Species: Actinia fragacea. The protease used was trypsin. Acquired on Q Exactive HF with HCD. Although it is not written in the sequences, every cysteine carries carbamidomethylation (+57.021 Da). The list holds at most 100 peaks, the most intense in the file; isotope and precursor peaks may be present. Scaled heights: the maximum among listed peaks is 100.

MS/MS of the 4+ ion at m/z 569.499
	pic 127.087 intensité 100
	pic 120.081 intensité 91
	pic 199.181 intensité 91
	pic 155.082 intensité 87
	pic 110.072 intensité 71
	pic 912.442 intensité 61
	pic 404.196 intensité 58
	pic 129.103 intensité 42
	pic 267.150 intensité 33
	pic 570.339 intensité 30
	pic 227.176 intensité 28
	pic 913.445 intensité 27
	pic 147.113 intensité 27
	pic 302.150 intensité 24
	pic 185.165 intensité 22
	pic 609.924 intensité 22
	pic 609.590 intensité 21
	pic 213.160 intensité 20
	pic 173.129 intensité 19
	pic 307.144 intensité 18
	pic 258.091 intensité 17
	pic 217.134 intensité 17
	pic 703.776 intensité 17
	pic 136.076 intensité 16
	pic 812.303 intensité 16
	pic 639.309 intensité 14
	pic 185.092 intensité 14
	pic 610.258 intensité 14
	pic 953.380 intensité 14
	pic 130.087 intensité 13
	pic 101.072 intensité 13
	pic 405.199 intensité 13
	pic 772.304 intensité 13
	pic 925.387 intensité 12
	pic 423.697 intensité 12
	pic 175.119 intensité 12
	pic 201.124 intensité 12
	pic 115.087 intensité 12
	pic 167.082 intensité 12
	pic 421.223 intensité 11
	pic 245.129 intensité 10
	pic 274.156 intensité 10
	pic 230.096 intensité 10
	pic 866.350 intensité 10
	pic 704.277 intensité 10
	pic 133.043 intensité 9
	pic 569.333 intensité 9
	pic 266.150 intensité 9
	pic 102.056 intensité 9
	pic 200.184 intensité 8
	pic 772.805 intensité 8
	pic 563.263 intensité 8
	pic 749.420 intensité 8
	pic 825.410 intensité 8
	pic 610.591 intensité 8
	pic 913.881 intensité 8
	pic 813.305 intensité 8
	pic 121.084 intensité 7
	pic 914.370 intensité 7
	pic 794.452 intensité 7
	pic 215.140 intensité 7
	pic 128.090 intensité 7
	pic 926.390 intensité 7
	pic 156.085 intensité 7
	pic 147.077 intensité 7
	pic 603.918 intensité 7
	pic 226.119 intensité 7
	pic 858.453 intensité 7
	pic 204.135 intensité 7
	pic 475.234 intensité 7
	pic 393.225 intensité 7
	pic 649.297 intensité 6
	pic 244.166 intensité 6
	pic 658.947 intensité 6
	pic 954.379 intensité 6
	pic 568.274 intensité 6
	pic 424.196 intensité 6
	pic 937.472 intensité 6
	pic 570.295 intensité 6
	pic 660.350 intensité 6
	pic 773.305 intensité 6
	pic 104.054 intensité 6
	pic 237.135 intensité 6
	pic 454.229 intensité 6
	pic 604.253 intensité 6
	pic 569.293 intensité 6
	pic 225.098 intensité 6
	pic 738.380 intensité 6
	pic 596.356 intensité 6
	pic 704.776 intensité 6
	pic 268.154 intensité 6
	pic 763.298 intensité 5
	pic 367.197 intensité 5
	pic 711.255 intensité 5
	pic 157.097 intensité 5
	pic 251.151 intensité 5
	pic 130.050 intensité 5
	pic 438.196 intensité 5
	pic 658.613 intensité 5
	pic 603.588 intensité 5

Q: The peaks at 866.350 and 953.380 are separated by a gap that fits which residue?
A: The residue matching the gap of 87.030 is serine (S), residue mass 87.032.

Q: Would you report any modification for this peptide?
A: No.

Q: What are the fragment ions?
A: imm H = 110.07 | imm F = 120.08 | imm F 13C = 121.08 | a2 = 127.09 | a2 13C = 128.09 | y1-H2O = 129.10 | y1-NH3 = 130.09 | imm C(cam) = 133.04 | y1 = 147.11 | b2 = 155.08 | b2 13C = 156.09 | PS-CO internal = 157.10 | PS-H2O internal = 167.08 | PS internal = 185.09 | PF-CO internal = 217.13 | HS internal = 225.10 | PC-CO internal = 230.10 | VH internal = 237.14 | PF internal = 245.13 | PC internal = 258.09 | a3 = 274.16 | b3 = 302.15 | y2 = 307.14 | y3 = 404.20 | y3 13C = 405.20 | PSVH internal = 421.22 | y4 = 475.23 | y18 3+ = 609.59 | y18 3+ 13C = 609.92 | y18 3+ 13C2 = 610.26 | y18 3+ 13C3 = 610.59 | y6 = 649.30 | y19 3+ = 658.61 | y19 3+ 13C = 658.95 | y14 2+ = 703.78 | y14 2+ 13C = 704.28 | y14 2+ 13C2 = 704.78 | y15-H2O 2+ = 763.30 | y15 2+ = 772.30 | y15 2+ 13C = 772.81 | y15 2+ 13C2 = 773.31 | y8 = 866.35 | y18 2+ = 913.88 | y9 = 953.38 | y9 13C = 954.38

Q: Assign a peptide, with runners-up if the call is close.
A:
1. GPFFPSVHSGDGHSGCSSAPCK [0.99]
Probably co-isolated: LISSVANSYGK, charge 2, m/z 569.81; its peaks: y2 = 204.14 | b2 = 227.18 | y3 = 367.20 | y4 = 454.23 | y5 = 568.27 | y6 = 639.31 | y7 = 738.38 | y8 = 825.41 | y9 = 912.44